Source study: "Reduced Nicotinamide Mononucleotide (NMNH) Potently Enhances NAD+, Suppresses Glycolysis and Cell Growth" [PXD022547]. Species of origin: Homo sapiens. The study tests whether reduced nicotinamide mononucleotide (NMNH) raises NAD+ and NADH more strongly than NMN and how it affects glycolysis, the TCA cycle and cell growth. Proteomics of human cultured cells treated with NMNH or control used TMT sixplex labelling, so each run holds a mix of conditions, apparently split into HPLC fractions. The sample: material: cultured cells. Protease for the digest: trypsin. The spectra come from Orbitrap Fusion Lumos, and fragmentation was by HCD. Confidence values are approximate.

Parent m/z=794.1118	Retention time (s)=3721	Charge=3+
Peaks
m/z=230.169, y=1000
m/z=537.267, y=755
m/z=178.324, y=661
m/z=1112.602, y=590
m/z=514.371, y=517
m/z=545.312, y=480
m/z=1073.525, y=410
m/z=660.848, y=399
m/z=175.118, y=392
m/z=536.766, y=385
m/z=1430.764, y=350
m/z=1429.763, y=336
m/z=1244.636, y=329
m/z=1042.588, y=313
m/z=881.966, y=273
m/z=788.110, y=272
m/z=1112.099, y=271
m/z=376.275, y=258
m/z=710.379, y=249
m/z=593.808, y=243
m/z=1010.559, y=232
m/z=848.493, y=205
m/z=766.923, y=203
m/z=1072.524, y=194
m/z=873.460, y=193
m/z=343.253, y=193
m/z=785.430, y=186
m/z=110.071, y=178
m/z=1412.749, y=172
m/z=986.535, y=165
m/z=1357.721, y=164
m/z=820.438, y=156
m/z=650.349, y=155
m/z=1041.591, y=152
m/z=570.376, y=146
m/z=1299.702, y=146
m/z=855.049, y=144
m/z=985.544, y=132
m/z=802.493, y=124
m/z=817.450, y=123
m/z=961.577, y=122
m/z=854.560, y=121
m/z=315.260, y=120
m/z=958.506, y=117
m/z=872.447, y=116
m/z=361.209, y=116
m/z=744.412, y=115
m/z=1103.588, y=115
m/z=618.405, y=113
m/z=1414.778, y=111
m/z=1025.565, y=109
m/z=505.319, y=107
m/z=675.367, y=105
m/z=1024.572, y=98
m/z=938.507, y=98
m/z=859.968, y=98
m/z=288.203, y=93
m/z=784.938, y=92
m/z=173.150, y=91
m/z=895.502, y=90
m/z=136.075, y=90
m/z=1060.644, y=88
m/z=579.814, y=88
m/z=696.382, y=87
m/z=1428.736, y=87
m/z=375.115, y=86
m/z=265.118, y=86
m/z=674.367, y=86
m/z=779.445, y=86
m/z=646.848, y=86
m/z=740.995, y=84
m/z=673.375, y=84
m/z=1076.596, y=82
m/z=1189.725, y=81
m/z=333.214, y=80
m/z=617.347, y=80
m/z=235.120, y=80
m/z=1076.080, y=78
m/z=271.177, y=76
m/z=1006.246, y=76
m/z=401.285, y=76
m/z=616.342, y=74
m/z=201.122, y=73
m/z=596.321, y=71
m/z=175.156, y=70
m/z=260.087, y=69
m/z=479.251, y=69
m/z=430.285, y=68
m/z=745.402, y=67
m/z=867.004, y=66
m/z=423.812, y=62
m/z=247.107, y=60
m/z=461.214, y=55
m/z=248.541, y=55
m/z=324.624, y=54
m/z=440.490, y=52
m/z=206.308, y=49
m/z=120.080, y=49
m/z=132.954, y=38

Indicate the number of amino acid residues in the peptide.
15 residues in total.

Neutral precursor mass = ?
Take the m/z, subtract 1.00728, multiply what remains by 3, and you get 2379.314 Da.

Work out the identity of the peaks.
230.169 is cleaved tag | 333.214 is a1 | 361.209 is b1 | 376.275 is y1 | 505.319 is y2 | 596.321 is b7++ | 618.405 is y3 | 660.848 is b8++ | 673.375 is int EEGK[TMT6plex] | 710.379 is b9++ | 766.923 is b10++ | 788.110 is prec-H2O+++ | 802.493 is y10++ | 817.450 is b11++ | 848.493 is y5 | 867.004 is y11++ | 873.460 is b12-NH3++ | 881.966 is b12++ | 938.507 is b13++ | 961.577 is y6 | 1010.559 is y14++ | 1060.644 is y7

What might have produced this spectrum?
[TMT6plex]-MTGEEGK[TMT6plex]EVITEIEK[TMT6plex], 99%

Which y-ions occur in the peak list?
y1, y2, y3, y5, y6, y7, y10, y11 and y14.